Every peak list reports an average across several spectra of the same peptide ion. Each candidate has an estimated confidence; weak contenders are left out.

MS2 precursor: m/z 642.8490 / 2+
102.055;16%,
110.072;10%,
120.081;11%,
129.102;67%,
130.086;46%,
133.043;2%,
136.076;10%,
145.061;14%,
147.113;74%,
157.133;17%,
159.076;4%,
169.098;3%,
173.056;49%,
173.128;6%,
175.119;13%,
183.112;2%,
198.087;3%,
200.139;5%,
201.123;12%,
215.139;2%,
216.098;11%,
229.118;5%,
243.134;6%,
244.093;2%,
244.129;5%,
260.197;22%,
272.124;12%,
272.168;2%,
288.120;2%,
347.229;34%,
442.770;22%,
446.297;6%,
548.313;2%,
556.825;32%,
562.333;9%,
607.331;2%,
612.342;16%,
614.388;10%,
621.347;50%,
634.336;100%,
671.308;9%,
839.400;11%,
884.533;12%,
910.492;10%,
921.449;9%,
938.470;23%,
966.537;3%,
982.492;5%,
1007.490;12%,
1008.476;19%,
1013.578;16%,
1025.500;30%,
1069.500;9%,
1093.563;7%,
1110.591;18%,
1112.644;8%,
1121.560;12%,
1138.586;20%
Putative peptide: (carb)-EVENRPAVSLK
Confidence: 0.99
Competing matches: none
Modifications: carbamylation on the N-terminus; Formula: C54H93N17O19; Calculated mass: 1283.6834 Da; Backbone bonds with an ion: 8 of 10
Identified fragments:
102.055;16% "immonium E",
110.072;10% "?",
120.081;11% "?",
129.102;67% "y1-H2O",
130.086;46% "y1-NH3",
133.043;2% "?",
136.076;10% "?",
145.061;14% "a1",
147.113;74% "y1",
157.133;17% "?",
159.076;4% "?",
169.098;3% "PA internal",
173.056;49% "b1",
173.128;6% "SL-CO internal",
175.119;13% "?",
183.112;2% "SL-H2O internal",
198.087;3% "?",
200.139;5% "?",
201.123;12% "SL internal",
215.139;2% "?",
216.098;11% "EN-CO internal",
229.118;5% "VE internal",
243.134;6% "?",
244.093;2% "EN internal",
244.129;5% "a2",
260.197;22% "y2",
272.124;12% "b2",
272.168;2% "?",
288.120;2% "?",
347.229;34% "y3",
442.770;22% "y8^2",
446.297;6% "y4",
548.313;2% "y10-NH3^2",
556.825;32% "y10^2",
562.333;9% "?",
607.331;2% "?",
612.342;16% "?",
614.388;10% "y6",
621.347;50% "?",
634.336;100% "parent-NH3^2",
671.308;9% "b5",
839.400;11% "b7",
884.533;12% "y8",
910.492;10% "?",
921.449;9% "b8-NH3",
938.470;23% "b8",
966.537;3% "?",
982.492;5% "?",
1007.490;12% "b9-H2O",
1008.476;19% "b9-NH3",
1013.578;16% "y9",
1025.500;30% "b9",
1069.500;9% "?",
1093.563;7% "?",
1110.591;18% "a10",
1112.644;8% "y10",
1121.560;12% "b10-NH3",
1138.586;20% "b10"

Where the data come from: Organism: Escherichia coli. Acquired with HCD fragmentation.